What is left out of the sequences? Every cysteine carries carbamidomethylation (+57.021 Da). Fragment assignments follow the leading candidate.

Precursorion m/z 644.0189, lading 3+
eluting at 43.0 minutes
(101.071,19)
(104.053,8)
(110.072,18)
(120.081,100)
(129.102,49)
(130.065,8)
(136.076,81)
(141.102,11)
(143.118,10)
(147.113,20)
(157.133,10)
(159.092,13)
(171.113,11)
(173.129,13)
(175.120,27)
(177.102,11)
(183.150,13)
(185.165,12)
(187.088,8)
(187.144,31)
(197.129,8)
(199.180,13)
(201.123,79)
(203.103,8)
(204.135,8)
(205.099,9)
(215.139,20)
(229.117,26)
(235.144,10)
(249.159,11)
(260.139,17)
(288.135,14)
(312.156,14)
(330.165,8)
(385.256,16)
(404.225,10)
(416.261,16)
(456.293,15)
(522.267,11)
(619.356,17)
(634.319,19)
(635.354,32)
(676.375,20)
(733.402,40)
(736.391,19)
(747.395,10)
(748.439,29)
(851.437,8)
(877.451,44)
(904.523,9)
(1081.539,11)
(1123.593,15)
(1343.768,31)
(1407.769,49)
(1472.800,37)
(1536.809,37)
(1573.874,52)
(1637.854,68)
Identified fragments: 175.120 y(1) +R, 385.256 y(3) +PI, 456.293 y(4) +A, 619.356 y(5) +Y, 676.375 y(6) +G, 733.402 y(7) +G, 877.451 y(9) +GS, 1081.539 y(11) +GF, 229.117 b(2) +LD, 522.267 b(5) +HGV, 635.354 b(6) +L, 748.439 b(7) +L, 904.523 b(9) +VG, 201.123 a(2), 177.102 int GF-CO, 205.099 int GF, 110.072 imm(H), 120.081 imm(F), 136.076 imm(Y)
Match: LDHGVLLVGFGSGGYAPIR with an M+2 precursor 99%
Modified residues: none
Explained intensity: 45%
From protein: Cysteine protease (cyp15a, Q9STA4)
Precursor neutral mass: 1929.035 Da (M+2 peak)
Residues the ladder does not order: L1-D2, H3-V5, G11-S12, P17-I18

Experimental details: Sample from Medicago x varia. The study examines how tannin supplementation affects the fate of dietary alfalfa protein along the ruminant digestive tract, using a dynamic in vitro digester under controlled conditions. Peptides and proteins released during digestion were identified by high-resolution LC-MS/MS with label-free quantitation. The proteins were cleaved with trypsin.